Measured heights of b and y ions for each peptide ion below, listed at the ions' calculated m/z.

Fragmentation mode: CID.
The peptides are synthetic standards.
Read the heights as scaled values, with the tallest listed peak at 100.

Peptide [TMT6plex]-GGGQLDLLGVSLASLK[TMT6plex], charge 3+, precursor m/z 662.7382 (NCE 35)
376.276 100 y1
473.810 2 y7^2
489.360 27 y2
558.863 4 y9^2
576.392 36 y3
615.405 1 y10^2
642.377 3 b5
647.429 28 y4
757.404 2 b6
760.513 4 y5
847.545 5 y6
870.488 3 b7
983.572 4 b8
1040.594 4 b9
1139.662 6 b10

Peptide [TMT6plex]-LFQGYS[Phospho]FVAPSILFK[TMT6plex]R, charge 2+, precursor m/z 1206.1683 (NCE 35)
343.254 4 b1
490.323 9 b2
532.377 5 y2
618.381 17 b3
675.403 9 b4
679.445 7 y3
792.529 14 y4
838.466 23 b5
868.971 3 y12^2
897.481 2 y13^2
905.613 6 y5
961.511 2 y14^2
992.645 5 y6
1005.464 3 b6
1035.045 4 y15^2
1089.698 100 y7
1119.112 8 b15^2
1152.533 12 b7
1160.735 68 y8
1251.601 18 b8
1259.804 13 y9
1322.638 26 b9
1406.872 29 y10
1419.691 1 b10
1573.870 5 y11
1732.891 2 b13
1793.955 3 y13

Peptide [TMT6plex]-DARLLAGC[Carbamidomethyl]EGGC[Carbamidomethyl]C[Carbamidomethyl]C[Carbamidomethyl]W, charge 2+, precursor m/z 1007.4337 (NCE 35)
345.197 53 b1
365.128 9 y2
416.234 5 b2
463.785 1 b7^2
525.158 16 y3
572.335 15 b3
608.321 13 b9^2
636.832 5 b10^2
665.343 7 b11^2
685.189 15 y4
742.211 6 y5
745.358 17 b12^2
798.503 39 b5
799.232 23 y6
799.820 6 y13^2
825.373 29 b13^2
835.339 2 y14^2
869.541 46 b6
905.389 66 b14^2
926.562 14 b7
928.275 12 y7
1086.593 7 b8
1088.305 4 y8
1145.327 23 y9
1215.635 48 b9
1216.364 35 y10
1272.657 13 b10
1329.448 19 y11
1442.532 4 y12
1489.709 4 b12
1598.633 6 y13
1649.740 3 b13
1669.670 100 y14

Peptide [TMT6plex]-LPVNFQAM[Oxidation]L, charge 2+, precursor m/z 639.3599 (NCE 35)
279.137 48 y2
343.254 57 b1
350.174 38 y3
478.233 24 y4
539.375 48 b3
625.301 19 y5
653.418 29 b4
739.344 29 y6
800.487 48 b5
928.545 100 b6
935.466 52 y8
999.582 100 b7

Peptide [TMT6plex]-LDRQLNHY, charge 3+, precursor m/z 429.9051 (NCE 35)
182.081 19 y1
307.695 9 b3^2
319.140 5 y2
343.254 2 b1
371.724 4 b4^2
415.717 18 y6^2
458.281 18 b2
485.288 100 b6^2
546.267 24 y4
553.817 100 b7^2
614.382 1 b3
969.568 2 b6